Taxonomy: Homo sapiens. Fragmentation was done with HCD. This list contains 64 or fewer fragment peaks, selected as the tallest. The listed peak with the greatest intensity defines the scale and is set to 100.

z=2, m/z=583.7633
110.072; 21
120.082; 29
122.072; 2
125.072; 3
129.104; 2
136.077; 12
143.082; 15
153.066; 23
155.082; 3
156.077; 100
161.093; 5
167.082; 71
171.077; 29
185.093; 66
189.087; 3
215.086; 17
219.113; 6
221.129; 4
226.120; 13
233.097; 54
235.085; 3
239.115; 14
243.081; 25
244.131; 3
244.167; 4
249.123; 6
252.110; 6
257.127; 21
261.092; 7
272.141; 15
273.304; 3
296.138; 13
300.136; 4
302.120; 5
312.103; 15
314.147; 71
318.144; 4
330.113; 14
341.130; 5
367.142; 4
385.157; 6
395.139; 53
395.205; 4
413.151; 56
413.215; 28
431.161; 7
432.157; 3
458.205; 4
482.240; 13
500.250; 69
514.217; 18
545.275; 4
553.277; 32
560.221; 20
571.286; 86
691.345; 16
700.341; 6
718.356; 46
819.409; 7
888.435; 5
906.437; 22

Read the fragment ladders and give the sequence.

The neutral mass of the precursor (m/z 583.7633, 2+) is 1165.512 Da.

In the y series, reading runs from the C-terminus and begins at water plus a proton (19.018):
y1 156.077: +137.059 = H
y2 257.127: +101.050 = T
y3 314.147: +57.020 = G
y4 413.215: +99.068 = V
y5 500.250: +87.035 = S
y6 571.286: +71.036 = A
y7 718.356: +147.070 = F
y8 819.409: +101.053 = T
y9 906.437: +87.028 = S
Step from the last y ion to MH+: 260.08 = a gap, perhaps E + M

Result: [260.08]STFASVGTH, incomplete where a mass is shown.

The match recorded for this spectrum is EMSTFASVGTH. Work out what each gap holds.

260.08 Da is EM, whose residues add up to 260.083.
Its calculated mass is 1165.507 Da, and the precursor gives 1165.512.

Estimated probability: 99%
Peak assignments: {"y1": 156.077, "y6": 571.286, "y3": 314.147, "y5": 500.250, "a2": 233.097, "y7": 718.356, "y6-H2O": 553.277, "imm. F": 120.082, "internal ST-H2O": 171.077, "y4": 413.215, "b2-H2O": 243.081, "y9": 906.437, "y2": 257.127, "imm. H": 110.072, "y2-H2O": 239.115, "b3-H2O": 330.113, "internal SVG-H2O": 226.120, "y3-H2O": 296.138, "y5-H2O": 482.240, "y8": 819.409, "b4-H2O": 431.161, "b2": 261.092, "internal FA": 219.113, "y7-H2O": 700.341, "internal TF": 249.123, "internal ST-CO": 161.093, "internal TF-CO": 221.129, "y4-H2O": 395.205, "internal ST": 189.087, "internal SVG": 244.131}